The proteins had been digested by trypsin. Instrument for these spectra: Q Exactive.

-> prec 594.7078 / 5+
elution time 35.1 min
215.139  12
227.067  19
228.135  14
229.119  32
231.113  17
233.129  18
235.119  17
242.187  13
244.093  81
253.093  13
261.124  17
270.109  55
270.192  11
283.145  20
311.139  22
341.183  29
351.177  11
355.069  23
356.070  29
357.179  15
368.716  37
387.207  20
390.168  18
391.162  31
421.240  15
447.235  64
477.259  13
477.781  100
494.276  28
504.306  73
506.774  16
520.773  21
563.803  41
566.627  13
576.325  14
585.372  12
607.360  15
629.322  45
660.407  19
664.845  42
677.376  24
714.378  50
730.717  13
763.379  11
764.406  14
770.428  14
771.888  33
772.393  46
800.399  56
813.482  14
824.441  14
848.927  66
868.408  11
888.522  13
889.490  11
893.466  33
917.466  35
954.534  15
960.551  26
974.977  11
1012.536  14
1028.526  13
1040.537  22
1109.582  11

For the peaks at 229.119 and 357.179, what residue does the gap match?
Delta = 128.060; match: glutamine (Q) (residue mass 128.059).

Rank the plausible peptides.
LDQFYLKLDHPGDVAMGDLFTVYRR (0.99)

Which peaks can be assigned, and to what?
229.12,b2
235.12,internal-HP
242.19,internal-LK
244.09,internal-DQ
253.09,internal-DH
270.11,internal-PGD
283.15,internal-FY-CO
311.14,internal-FY
357.18,b3
391.16,internal-DQF
421.24,y6^2+
477.26,y3-NH3
477.78,y7^2+
494.28,y3
563.80,y9^2+
576.33,y4-NH3
629.32,y10^2+
664.85,y11^2+
677.38,y5-NH3
714.38,b12^2+
730.72,y19^3+
763.38,b6-NH3
771.89,b13^2+
772.39,b13^2+ iso1
800.40,y14^2+
824.44,y6-NH3
848.93,y15^2+
917.47,y16^2+
954.53,y7
974.98,y17^2+
1109.58,y9-NH3

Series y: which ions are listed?
y3, y6, y7, y9, y10, y11, y14, y15, y16, y17 and y19.

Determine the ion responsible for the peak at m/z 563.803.
For m/z 563.803, the assignment is y9^2+: the last 9 residues (GDLFTVYRR), charge 2+.